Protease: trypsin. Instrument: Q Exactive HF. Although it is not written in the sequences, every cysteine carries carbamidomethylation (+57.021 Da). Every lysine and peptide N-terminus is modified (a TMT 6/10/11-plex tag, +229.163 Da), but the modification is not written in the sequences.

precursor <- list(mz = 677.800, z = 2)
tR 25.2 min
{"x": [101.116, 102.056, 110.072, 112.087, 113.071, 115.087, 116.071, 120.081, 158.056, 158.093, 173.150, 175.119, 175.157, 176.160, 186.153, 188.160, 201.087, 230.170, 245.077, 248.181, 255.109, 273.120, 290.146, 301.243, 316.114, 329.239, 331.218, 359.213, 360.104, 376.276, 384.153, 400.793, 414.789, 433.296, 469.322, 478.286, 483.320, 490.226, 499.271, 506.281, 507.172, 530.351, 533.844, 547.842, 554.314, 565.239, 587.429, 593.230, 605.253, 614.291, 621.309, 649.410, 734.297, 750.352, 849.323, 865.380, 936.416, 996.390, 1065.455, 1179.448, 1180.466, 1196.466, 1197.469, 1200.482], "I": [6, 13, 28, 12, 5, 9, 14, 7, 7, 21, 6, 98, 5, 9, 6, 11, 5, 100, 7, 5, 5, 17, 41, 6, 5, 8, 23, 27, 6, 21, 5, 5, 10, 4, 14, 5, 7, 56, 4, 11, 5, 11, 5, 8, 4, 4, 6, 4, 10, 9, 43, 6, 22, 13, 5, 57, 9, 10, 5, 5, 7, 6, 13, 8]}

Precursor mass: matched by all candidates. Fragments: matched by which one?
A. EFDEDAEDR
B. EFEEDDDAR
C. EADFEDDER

It is A, EFDEDAEDR. b and y ions that find a matching peak: 14 for A, 6 for B and 5 for C.

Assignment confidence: 0.90
Interpreted peaks:
y1+: 175.119
y2+: 290.146
y4+: 490.226
y5+: 605.253
y6+: 734.297
y7+: 849.323
y8+: 996.390
b1+: 359.213
b2+: 506.281
b3+: 621.309
b4+: 750.352
b5+: 865.380
b6+: 936.416
b7+: 1065.455
y1-NH3+: 158.093
y2-NH3+: 273.120
a1+: 331.218
a2+: 478.286
internal AE: 201.087
internal DE: 245.077
internal EDA: 316.114
internal DED: 360.104
internal FDED: 507.172
immonium E: 102.056
immonium R-NH3: 112.087
immonium F: 120.081
tag ion: 230.170